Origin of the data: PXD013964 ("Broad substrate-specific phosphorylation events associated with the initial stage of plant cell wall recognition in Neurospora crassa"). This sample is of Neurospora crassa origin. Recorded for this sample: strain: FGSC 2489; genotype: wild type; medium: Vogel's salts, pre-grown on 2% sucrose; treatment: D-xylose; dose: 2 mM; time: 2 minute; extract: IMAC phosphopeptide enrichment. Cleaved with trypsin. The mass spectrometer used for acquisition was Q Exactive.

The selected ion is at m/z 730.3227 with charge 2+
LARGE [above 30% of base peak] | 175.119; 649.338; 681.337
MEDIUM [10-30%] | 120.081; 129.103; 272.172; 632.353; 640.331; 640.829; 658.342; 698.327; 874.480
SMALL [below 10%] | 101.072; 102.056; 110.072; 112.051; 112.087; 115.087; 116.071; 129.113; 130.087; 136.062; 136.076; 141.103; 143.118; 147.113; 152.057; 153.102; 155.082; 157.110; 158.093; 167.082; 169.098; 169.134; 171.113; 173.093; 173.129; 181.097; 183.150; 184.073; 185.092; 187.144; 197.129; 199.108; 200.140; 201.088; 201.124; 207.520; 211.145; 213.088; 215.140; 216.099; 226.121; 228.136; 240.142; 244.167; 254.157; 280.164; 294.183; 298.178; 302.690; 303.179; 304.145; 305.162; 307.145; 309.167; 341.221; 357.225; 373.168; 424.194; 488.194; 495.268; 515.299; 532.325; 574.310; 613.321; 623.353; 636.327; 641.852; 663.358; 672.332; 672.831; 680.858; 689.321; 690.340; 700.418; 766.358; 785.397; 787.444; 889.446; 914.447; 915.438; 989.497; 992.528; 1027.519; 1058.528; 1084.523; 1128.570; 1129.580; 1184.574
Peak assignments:
ion	m/z
precursor-H3PO4^2	681.337
y1	175.119
y8	874.480
imm F	120.081
precursor-CH4SO^2	698.327
imm R-NH3	112.087
y6	700.418
y1-H2O	157.110
y9	989.497
y2-NH3	305.162
y4-NH3	515.299
y4	532.325
y7	787.444
y1-NH3	158.093
y10-H3PO4	1058.528
b3-H3PO4	373.168
b2	304.145
b4-H3PO4	488.194
a1	129.113
Putative IDs:
* RM[+15.9949]S[+79.9663]DSSPAPLFR (confidence 99%)
Mods: oxidation on M2 and phosphorylation on S3
Chemical formula: C58H95N18O22PS
Monoisotopic mass: 1458.6327 Da
Bond coverage: 7 of 11
Order taken from the database: R1-M2, P7-A8, P9-F11